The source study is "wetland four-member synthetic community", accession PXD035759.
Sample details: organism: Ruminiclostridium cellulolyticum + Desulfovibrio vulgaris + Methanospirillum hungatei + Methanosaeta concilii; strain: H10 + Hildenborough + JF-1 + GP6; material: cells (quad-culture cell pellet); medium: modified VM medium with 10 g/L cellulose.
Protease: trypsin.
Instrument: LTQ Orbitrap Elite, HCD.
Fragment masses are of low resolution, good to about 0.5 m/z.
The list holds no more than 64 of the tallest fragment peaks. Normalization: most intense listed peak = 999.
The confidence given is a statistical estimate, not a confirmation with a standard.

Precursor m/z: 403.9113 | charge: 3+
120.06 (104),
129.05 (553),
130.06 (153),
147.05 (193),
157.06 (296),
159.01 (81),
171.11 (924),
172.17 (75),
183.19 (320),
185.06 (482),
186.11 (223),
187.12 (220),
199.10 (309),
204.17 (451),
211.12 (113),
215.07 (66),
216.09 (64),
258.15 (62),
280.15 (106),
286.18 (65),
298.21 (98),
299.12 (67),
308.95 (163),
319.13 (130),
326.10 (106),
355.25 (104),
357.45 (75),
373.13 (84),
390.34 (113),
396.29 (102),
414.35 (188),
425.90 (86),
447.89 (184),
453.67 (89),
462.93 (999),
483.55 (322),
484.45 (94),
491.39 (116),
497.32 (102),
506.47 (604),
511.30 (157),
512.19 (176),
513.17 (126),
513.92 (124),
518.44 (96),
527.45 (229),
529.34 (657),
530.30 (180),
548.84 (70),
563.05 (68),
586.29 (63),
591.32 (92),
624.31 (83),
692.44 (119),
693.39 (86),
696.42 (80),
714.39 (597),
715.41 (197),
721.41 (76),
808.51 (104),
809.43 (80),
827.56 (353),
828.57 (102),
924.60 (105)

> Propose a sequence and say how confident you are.
#1 VVSPLGKPLDGK: 99%

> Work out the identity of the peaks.
147.05 y1, 204.17 y2, 319.13 y3, 529.34 y5, 714.39 y7, 827.56 y8, 414.35 y8(2+), 924.60 y9, 462.93 y9(2+), 506.47 y10(2+), 199.10 b2, 286.18 b3, 129.05 y1-H2O, 511.30 y5-H2O, 696.42 y7-H2O, 171.11 a2, 258.15 a3, 355.25 a4, 530.30 y5 iso1, 715.41 y7 iso1, 828.57 y8 iso1